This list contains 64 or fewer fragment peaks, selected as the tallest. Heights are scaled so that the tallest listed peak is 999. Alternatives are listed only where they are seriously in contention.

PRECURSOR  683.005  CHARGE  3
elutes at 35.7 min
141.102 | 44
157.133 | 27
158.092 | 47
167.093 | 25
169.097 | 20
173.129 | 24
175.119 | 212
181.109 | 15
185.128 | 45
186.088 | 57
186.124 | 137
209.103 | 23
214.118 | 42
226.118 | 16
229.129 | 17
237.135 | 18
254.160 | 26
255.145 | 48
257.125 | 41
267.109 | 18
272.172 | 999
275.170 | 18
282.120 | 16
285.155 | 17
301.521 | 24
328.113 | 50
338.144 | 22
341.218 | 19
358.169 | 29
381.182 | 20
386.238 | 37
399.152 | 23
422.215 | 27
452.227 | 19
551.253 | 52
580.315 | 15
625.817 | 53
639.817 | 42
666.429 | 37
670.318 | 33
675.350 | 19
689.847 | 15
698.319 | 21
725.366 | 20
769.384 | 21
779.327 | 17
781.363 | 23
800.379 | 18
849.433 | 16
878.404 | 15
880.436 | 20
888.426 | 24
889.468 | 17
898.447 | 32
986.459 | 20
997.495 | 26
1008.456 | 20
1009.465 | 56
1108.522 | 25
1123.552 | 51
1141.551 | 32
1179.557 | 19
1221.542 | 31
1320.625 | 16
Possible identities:
1) [Carbamidomethyl]-GVAHEFTVVSGHVAPDDPR [75%]
2) another sequence or form [25%]
Fragment ions: internal AP-28 141.102; y1-17 158.092; internal AP 169.097; y1 175.119; internal AH-28 181.109; a2 186.124; internal AH 209.103; b2 214.118; internal HV 237.135; y2-18 254.160; y2-17 255.145; internal HE 267.109; y2 272.172; internal SGH 282.120; b3 285.155; internal PDD 328.113; internal AHE 338.144; internal APDD 399.152; b4 422.215; b5 551.253; b12^2 639.817; y6 670.318; y13^2 675.350; b6 698.319; y7 769.384; b7-18 781.363; b8-18 880.436; b17^2 888.426; b8 898.447; b9 997.495; b11-18 1123.552; b11 1141.551

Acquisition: Sample source (organism): Streptomyces peucetius subsp. caesius. Peptides were produced with trypsin as the protease. Instrument used: Q Exactive HF. Fragmentation used: HCD.